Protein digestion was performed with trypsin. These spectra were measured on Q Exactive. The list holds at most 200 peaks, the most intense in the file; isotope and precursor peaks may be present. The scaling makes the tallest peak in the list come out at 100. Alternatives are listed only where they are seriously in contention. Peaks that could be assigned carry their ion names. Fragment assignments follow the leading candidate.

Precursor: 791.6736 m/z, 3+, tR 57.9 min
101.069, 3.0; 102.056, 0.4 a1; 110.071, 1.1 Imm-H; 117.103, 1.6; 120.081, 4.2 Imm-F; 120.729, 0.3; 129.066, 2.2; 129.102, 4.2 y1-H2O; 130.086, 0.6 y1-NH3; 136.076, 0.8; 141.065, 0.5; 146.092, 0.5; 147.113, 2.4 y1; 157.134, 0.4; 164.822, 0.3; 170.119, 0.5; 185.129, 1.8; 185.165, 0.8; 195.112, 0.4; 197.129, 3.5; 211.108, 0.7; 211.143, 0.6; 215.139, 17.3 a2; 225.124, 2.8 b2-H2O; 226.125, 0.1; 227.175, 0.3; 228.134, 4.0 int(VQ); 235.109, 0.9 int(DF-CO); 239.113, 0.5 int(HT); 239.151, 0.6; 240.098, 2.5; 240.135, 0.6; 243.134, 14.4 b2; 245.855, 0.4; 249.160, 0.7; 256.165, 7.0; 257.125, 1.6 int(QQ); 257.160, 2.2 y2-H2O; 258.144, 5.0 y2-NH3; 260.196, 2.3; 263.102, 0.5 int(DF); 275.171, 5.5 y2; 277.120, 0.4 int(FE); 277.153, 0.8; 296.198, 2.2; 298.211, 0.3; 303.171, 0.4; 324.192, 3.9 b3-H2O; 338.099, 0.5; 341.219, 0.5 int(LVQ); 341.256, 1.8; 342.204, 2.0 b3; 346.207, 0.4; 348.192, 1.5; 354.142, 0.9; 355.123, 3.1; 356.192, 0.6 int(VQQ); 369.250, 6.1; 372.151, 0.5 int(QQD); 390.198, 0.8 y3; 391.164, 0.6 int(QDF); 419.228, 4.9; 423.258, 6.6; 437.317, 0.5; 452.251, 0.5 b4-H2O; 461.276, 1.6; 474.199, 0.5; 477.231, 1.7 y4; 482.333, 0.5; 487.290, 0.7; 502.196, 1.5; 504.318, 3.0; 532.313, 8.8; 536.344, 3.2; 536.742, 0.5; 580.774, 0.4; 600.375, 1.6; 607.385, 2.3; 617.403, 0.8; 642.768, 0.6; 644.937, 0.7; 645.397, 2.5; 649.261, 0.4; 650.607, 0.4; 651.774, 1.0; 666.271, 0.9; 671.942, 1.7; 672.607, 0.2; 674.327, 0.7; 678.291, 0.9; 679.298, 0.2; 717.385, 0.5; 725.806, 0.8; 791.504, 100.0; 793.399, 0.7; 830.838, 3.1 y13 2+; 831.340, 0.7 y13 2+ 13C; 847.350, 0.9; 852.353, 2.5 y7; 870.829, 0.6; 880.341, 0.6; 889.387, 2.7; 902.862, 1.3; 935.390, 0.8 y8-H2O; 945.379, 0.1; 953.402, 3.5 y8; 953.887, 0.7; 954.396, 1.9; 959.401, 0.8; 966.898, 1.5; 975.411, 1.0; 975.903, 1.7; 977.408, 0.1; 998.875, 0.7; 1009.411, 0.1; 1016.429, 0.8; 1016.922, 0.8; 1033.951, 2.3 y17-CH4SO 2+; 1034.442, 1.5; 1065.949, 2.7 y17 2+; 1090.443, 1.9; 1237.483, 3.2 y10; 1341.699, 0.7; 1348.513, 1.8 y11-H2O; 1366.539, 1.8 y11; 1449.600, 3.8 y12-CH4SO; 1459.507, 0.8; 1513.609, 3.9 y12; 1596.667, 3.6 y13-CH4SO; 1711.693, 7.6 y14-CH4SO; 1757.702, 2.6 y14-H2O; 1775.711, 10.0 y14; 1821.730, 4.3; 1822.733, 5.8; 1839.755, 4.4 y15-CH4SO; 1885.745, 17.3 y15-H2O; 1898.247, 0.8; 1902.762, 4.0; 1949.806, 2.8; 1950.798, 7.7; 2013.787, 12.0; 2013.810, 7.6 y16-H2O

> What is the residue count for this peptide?
The peptide has 19 residues.

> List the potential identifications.
ELVQQDFFEM[+15.9949]HTNNM[+15.9949]SDQK (0.99)